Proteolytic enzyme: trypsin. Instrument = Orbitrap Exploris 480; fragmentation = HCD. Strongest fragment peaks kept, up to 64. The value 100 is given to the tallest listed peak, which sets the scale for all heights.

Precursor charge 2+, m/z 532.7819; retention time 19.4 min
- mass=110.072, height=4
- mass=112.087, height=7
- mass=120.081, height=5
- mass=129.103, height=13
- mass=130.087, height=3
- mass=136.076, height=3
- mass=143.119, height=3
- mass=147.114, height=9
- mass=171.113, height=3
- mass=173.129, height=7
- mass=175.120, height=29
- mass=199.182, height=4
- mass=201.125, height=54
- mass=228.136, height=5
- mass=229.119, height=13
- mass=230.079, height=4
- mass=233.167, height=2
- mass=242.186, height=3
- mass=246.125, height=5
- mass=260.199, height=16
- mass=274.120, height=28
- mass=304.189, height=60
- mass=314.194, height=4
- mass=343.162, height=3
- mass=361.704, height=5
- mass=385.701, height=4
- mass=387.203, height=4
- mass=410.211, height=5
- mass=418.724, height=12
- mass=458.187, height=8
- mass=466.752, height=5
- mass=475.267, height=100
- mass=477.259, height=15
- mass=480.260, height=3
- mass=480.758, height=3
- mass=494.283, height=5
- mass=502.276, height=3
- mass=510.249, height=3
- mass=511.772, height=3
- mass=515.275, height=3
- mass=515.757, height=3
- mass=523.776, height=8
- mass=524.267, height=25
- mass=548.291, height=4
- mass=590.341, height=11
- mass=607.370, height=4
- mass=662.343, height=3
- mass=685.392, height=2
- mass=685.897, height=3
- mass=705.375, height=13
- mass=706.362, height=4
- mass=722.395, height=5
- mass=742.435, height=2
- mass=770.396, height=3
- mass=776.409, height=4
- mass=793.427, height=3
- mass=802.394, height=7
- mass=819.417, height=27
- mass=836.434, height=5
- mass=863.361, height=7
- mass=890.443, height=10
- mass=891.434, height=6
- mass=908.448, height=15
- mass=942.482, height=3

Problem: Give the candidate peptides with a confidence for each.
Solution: DLNDLYRR
Conf.: 0.99

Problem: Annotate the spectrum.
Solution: 175.120 -> y1, 494.283 -> y3, 607.370 -> y4, 304.189 -> y4++, 722.395 -> y5, 361.704 -> y5++, 836.434 -> y6, 418.724 -> y6++, 475.267 -> y7++, 229.119 -> b2, 343.162 -> b3, 458.187 -> b4, 890.443 -> b7, 314.194 -> y2-NH3, 477.259 -> y3-NH3, 590.341 -> y4-NH3, 705.375 -> y5-NH3, 819.417 -> y6-NH3, 410.211 -> y6-NH3++, 466.752 -> y7-NH3++, 201.125 -> a2, 523.776 -> precursor-H2O++, 524.267 -> precursor-NH3++, 228.136 -> internal-LN, 230.079 -> internal-ND, 112.087 -> immonium R-NH3, 136.076 -> immonium Y

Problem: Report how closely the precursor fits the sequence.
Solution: The calculated value is m/z 532.7778, and the resulting error is +7.7 ppm.

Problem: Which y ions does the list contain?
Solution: y1, y3, y4, y5, y6 and y7.